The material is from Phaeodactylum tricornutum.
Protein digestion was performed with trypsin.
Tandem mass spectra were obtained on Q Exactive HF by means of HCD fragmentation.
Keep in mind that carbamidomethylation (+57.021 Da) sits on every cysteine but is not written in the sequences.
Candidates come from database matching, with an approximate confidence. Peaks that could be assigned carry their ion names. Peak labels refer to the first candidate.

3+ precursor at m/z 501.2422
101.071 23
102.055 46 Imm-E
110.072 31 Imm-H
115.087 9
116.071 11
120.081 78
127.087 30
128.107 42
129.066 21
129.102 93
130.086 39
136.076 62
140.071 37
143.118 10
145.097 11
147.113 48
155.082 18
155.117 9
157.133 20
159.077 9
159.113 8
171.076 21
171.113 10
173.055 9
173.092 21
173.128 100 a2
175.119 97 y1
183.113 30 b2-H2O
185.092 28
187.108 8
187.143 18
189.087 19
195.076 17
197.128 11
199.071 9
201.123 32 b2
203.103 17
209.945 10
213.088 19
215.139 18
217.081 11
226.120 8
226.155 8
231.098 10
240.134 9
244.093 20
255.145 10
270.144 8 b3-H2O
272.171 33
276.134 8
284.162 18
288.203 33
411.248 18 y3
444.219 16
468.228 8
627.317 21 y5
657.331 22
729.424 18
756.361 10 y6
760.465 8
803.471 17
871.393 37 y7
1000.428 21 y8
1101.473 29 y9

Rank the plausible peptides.
#1 VTSLTEDESEHVR - 99%

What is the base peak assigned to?
The peak at m/z 173.128 is a2: the first 2 residues (VT), charge 1+, minus CO.